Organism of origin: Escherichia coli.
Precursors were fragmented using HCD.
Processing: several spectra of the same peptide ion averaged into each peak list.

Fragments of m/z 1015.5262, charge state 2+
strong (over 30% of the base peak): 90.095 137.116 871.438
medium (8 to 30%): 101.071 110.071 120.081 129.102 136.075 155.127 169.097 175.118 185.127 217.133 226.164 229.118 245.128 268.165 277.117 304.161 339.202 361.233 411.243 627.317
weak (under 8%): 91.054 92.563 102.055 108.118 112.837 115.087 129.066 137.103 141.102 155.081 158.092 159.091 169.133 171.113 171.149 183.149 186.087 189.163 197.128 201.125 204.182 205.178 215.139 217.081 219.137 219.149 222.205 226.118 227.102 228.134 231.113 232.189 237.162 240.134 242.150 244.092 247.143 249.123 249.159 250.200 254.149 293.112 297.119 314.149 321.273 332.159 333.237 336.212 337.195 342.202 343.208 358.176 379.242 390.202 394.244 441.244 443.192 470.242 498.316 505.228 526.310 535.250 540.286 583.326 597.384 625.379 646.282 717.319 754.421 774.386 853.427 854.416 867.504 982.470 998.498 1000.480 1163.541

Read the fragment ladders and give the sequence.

Neutral precursor mass: 2029.038 Da, from m/z 1015.5262 at charge 2+.

y-ion ladder, read starting at the C-terminus, from H2O plus a proton (19.018):
y1 155.127: +136.109 = K(+8.01)
y2 226.164: +71.037 = A
y4 411.243: +185.079 = possibly A + N, or G + Q
y5 540.286: +129.043 = E
y6 627.317: +87.031 = S
y7 774.386: +147.069 = F
y8 871.438: +97.052 = P
y9 1000.480: +129.042 = E
y10 1163.541: +163.061 = Y
From the last y ion to the intact peptide (MH+): 866.50 = a gap that this step does not resolve

b series, read from the N-terminus, starting from a proton (1.007):
b ion 250.200: +249.193 = a gap that this step does not resolve
b ion 379.242: +129.042 = E
b ion 526.310: +147.068 = F
b ion 625.379: +99.069 = V
b ion 754.421: +129.042 = E
b ion 867.504: +113.083 = L/I

The steps fix (249.193 Da)EFVELYEPFSE(185.079 Da)AK[+8.0142], where a mass stands for residues that they leave open. L = Leu or Ile.

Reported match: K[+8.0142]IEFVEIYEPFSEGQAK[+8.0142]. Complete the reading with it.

249.193 Da is K[+8.0142]I, whose residues add up to 249.193.
185.079 Da is GQ, whose residues add up to 185.080.
The peptide's calculated mass is 2029.038 Da.

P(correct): 99%
Assignments: 101.071 -> imm(Q) | 102.055 -> imm(E) | 120.081 -> imm(F) | 136.075 -> imm(Y) | 137.116 -> y1-H2O | 155.127 -> y1 | 222.205 -> a2 | 226.164 -> y2 | 232.189 -> b2-H2O | 250.200 -> b2 | 314.149 -> int. PFS-H2O | 332.159 -> int. PFS | 336.212 -> y3-H2O | 337.195 -> y3-NH3 | 342.202 -> int. VEI | 361.233 -> b3-H2O | 379.242 -> b3 | 390.202 -> int. IEF | 411.243 -> y4 | 498.316 -> a4 | 505.228 -> int. EFVE | 526.310 -> b4 | 540.286 -> y5 | 597.384 -> a5 | 625.379 -> b5 | 627.317 -> y6 | 646.282 -> int. PFSEGQ | 754.421 -> b6 | 774.386 -> y7 | 853.427 -> y8-H2O | 854.416 -> y8-NH3 | 867.504 -> b7 | 871.438 -> y8 | 982.470 -> y9-H2O | 1000.480 -> y9 | 1163.541 -> y10